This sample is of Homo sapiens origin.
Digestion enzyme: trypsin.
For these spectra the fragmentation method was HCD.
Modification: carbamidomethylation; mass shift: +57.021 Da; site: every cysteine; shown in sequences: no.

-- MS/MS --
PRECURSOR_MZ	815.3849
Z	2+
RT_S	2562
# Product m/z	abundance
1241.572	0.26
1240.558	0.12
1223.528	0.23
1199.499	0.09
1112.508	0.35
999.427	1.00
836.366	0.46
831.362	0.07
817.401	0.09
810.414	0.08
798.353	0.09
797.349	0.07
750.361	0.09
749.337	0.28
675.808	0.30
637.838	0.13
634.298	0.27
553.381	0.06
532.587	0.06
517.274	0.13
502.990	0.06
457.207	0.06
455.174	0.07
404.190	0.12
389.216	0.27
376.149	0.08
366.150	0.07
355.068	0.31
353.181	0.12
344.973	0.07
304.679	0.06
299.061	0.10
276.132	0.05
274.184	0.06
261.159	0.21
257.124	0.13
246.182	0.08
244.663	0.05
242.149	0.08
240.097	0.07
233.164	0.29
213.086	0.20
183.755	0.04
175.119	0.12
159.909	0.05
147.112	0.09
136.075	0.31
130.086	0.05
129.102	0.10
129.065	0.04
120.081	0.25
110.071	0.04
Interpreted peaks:
- 147.112: y1 +K
- 246.182: y2 +V
- 634.298: y6
- 749.337: y7 +D
- 836.366: y8 +S
- 999.427: y9 +Y
- 1112.508: y10 +I
- 1240.558: y11 +Q
- 261.159: b2 +LF
- 389.216: b3 +Q
- 517.274: b4 +Q
- 129.102: y1-H2O
- 130.086: y1-NH3
- 1223.528: y11-NH3
- 675.808: y12-H2O(2+)
- 233.164: a2
- 242.149: internal QI
- 257.124: internal QQ
- 276.132: internal FQ
- 404.190: internal FQQ
- 120.081: immonium F
- 136.075: immonium Y
Top hit: LFQQIYSDGSDEVK with an M+1 precursor, 75%; LFQQ(deam)IYSDGSDEVK, 10%
Protein: Protein SGT1 homolog (SUGT1, Q9Y2Z0) | Location: 312-325 | Taxon: Homo sapiens